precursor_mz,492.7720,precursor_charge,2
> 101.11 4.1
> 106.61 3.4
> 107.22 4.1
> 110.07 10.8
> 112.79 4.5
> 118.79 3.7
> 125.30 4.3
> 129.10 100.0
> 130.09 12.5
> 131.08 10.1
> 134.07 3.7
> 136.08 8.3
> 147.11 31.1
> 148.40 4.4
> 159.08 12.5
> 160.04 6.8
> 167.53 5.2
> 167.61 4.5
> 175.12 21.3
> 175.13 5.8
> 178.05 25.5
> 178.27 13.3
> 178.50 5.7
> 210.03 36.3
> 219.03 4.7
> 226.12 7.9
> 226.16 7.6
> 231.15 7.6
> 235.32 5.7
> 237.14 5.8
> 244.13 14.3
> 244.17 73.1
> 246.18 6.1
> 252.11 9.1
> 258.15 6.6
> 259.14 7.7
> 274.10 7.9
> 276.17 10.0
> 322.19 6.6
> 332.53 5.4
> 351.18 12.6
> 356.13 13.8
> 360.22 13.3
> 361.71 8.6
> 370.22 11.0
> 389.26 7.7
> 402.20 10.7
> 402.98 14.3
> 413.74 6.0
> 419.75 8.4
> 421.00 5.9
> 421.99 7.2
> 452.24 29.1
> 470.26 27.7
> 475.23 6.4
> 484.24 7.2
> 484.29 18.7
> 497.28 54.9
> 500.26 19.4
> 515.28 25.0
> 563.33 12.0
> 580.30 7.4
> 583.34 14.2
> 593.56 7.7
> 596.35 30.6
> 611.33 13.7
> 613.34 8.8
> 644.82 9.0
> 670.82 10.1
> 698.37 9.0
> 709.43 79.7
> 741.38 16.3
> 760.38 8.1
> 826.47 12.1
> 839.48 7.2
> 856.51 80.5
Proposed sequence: SADKIPEPK - 0.99
Mods: none | Precursor error: +0.7 ppm | Matched intensity: 32% | Backbone bonds with an ion: 6 of 8 | Source protein: Protein PRRC2C (PRRC2C, Q9Y520) | Location: 2076-2084 | Species: Homo sapiens | Precursor neutral mass: 983.529 Da
Labelled peaks: 147.11: y1, 244.17: y2, 470.26: y4, 583.34: y5, 826.47: y7, 413.74: y7(2+), 159.08: b2, 274.10: b3, 402.20: b4, 515.28: b5, 258.15: b5(2+), 741.38: b7, 129.10: y1-H2O, 130.09: y1-NH3, 226.16: y2-H2O, 131.08: a2, 101.11: imm(K)

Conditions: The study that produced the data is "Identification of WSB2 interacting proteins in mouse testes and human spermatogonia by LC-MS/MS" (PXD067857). Species in the dataset: Homo sapiens and Mus musculus. The sample: material: spermatogonia cell line lysate; treatment: anti-WSB2 pull-down. Protease used: trypsin. For these measurements the instrument was Orbitrap Fusion Lumos. Fragment m/z values are singly charged equivalents where a charge could be assigned, and as recorded otherwise.